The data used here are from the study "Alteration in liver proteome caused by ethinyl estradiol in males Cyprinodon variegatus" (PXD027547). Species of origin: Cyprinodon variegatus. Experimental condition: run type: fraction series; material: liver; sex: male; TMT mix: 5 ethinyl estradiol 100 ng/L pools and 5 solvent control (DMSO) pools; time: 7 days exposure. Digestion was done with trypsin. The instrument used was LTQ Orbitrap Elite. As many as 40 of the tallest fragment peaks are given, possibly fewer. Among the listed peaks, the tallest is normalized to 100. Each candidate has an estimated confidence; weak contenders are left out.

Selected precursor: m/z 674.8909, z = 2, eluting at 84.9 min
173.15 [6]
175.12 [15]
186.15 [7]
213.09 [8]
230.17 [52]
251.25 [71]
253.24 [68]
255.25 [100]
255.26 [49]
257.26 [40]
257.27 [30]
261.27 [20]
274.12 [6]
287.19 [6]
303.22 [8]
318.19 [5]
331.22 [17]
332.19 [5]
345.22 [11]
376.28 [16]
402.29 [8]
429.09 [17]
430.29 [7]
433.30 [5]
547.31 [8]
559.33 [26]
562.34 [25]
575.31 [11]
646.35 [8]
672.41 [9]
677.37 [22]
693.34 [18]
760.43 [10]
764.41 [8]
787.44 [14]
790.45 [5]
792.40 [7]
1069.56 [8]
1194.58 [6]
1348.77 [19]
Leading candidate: [TMT6plex]-TVELDGEK[TMT6plex] - 0.99
Precursor mass error: +1.6 ppm
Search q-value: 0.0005
From protein: Zgc:101559 (A0A3Q2DC11)
Taxon: Cyprinodon variegatus
Measured neutral mass: 1347.767 Da
Residues the ladder does not order: G6-E7
Fragment ions: whole tag = 230.17, b3 = 559.33, y3 = 562.34, y4 = 677.37, prec = 1348.77, b1 = 331.22, y1 = 376.28, b5 = 787.44, b4 = 672.41, a2 = 402.29, a1 = 303.22, b2 = 430.29, y5 = 790.45